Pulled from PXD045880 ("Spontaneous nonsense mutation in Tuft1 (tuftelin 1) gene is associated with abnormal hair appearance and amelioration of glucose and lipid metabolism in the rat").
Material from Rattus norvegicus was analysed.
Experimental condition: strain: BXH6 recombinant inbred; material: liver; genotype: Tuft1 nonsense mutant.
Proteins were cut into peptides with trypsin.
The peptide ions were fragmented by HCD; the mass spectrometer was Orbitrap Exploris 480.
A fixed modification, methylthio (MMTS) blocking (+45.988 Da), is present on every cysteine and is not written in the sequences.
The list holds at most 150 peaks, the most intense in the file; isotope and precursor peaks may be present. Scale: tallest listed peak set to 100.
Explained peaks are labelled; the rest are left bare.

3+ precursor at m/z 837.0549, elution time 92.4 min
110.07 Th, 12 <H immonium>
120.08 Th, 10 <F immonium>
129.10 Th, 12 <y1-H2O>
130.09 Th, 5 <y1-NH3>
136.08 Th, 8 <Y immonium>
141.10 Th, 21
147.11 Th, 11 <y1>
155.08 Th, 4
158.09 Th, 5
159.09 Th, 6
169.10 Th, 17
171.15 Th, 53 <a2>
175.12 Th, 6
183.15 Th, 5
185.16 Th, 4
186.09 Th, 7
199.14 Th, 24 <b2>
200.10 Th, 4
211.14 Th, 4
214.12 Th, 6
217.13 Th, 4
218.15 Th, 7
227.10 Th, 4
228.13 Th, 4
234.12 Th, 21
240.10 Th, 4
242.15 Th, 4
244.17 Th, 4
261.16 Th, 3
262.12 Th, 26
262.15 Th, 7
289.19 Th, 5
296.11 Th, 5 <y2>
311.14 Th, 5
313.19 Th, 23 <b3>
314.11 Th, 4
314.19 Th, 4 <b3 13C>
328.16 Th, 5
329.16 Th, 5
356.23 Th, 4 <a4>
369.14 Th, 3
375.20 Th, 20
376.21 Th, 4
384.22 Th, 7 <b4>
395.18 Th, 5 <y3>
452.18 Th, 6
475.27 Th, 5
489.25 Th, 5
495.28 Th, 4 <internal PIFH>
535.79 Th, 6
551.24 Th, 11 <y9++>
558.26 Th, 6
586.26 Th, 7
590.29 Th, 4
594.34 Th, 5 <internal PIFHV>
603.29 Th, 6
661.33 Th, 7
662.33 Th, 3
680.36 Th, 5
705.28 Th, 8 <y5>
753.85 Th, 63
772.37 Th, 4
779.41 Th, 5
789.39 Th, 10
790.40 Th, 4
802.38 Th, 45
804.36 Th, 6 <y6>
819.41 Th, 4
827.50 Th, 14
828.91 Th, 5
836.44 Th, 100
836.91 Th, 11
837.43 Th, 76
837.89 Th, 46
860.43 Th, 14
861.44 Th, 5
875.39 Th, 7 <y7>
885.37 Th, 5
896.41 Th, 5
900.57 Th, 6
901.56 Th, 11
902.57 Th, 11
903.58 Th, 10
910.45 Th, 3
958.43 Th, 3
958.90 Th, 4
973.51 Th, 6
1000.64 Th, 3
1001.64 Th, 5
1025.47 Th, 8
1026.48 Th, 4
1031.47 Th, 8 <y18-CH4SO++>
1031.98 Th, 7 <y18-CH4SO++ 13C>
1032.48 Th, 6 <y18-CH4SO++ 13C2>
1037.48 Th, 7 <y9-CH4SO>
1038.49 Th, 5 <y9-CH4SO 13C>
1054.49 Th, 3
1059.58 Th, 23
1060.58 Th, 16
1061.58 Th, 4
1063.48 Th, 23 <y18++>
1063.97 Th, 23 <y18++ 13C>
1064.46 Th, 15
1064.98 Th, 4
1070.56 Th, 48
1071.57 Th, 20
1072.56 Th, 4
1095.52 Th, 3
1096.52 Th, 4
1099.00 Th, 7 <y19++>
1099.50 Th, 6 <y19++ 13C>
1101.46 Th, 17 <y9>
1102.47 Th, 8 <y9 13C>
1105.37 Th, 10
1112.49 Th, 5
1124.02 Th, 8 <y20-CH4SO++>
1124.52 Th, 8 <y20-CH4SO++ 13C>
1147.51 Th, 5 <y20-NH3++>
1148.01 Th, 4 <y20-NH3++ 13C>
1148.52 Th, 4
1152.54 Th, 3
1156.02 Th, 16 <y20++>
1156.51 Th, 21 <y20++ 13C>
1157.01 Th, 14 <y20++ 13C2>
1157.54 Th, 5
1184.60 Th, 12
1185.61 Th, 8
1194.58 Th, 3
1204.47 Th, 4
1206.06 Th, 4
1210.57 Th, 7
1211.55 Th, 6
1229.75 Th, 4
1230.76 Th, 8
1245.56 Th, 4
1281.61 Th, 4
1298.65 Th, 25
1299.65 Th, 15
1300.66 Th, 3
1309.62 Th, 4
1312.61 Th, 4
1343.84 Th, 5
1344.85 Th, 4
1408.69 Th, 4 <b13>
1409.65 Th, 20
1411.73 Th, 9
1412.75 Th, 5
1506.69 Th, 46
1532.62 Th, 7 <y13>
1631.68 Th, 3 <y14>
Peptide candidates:
1) VVNAPIFHVNSDDPEAVM[Oxidation]YVCK [0.90]
Mods: oxidation on M18
Chemical formula: C110H169N27O34S3
Calculated mass: 2508.1487 Da
Intensity explained: 27%
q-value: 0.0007
Protein match: 2-oxoglutarate dehydrogenase complex component E1 (Ogdh, Q5XI78)
Species: Rattus norvegicus
Precursor neutral mass: 2508.143 Da
Order not fixed by the main ion series: P5-H8, N10-D13, P14-E15, M18-Y19